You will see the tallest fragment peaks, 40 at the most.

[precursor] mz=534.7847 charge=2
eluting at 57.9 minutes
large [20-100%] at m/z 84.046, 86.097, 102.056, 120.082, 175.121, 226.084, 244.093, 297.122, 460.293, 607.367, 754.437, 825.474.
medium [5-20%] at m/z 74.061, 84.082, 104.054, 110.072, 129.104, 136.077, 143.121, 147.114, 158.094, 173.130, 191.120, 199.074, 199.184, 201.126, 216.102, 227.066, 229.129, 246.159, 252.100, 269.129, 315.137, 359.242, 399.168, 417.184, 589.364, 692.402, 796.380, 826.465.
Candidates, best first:
1. ENAFFTLAR 99%
Molecular formula: C49H73N13O14 | Explained intensity: 74% | Protein's organism: Homo sapiens | Neutral mass: 1067.555 Da | Residues whose order the peaks leave open: E1-N2
Fragment assignments:
m/z 175.12: y1
m/z 246.16: y2
m/z 359.24: y3
m/z 460.29: y4
m/z 607.37: y5
m/z 754.44: y6
m/z 825.47: y7
m/z 244.09: b2
m/z 315.14: b3
m/z 158.09: y1-NH3
m/z 229.13: y2-NH3
m/z 589.36: y5-H2O
m/z 226.08: b2-H2O
m/z 227.07: b2-NH3
m/z 297.12: b3-H2O
m/z 102.06: a1
m/z 216.10: a2
m/z 74.06: Imm-T
m/z 84.05: Imm-E-H2O
m/z 86.10: Imm-L/I
m/z 120.08: Imm-F

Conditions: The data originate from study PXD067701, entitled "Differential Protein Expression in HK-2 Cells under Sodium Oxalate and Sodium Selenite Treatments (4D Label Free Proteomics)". The biological source of the sample is Homo sapiens. Proteins were cut into peptides with trypsin. Instrument: Q Exactive, HCD.